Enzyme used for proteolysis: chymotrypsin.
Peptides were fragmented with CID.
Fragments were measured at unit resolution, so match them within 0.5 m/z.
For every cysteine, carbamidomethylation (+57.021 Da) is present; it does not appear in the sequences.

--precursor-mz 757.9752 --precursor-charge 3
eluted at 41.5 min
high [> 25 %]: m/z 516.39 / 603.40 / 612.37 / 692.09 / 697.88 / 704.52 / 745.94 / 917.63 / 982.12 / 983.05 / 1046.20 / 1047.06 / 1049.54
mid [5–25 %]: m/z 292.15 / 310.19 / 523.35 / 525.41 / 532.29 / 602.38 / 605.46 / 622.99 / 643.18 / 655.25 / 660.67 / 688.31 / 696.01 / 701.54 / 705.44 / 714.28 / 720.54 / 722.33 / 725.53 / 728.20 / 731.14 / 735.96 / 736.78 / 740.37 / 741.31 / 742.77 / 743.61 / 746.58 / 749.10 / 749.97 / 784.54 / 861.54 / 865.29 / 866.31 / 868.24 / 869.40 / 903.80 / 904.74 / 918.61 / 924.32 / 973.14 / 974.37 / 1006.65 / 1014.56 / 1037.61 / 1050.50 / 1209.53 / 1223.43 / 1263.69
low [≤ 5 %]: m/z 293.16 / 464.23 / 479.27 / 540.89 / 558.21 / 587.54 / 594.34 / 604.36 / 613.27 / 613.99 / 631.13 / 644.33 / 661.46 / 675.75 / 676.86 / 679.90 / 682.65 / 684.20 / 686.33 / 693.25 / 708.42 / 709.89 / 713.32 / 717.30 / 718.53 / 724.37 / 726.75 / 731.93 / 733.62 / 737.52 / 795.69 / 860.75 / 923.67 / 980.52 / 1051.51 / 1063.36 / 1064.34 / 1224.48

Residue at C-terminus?
Tyrosine (Y)

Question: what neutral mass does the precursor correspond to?
Take the m/z, subtract 1.00728, multiply what remains by 3, and you get 2270.904 Da.

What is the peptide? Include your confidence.
DECRGSCPTCPEDRLEQY
Certainty: near certain

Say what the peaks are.
- 310.19: y(2)
- 525.41: y(8)^2+
- 603.40: b(10)-18^2+
- 605.46: y(9)^2+
- 612.37: b(10)^2+
- 655.25: b(16)^3+
- 697.88: b(17)^3+
- 704.52: y(11)^2+
- 708.42: y(5)
- 865.29: b(7)
- 866.31: b(7) 13C
- 917.63: b(15)^2+
- 982.12: b(16)^2+
- 1014.56: y(16)^2+
- 1046.20: b(17)^2+
- 1049.54: y(8)
- 1050.50: y(8) 13C
- 1063.36: b(9)
- 1209.53: y(9)
- 1223.43: b(10)
- 1224.48: b(10) 13C

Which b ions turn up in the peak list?
b7, b9, b10, b15, b16 and b17.

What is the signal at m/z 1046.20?
The peak at m/z 1046.20 comes from b(17)^2+, that is, the first 17 residues (DECRGSCPTCPEDRLEQ), charge 2+.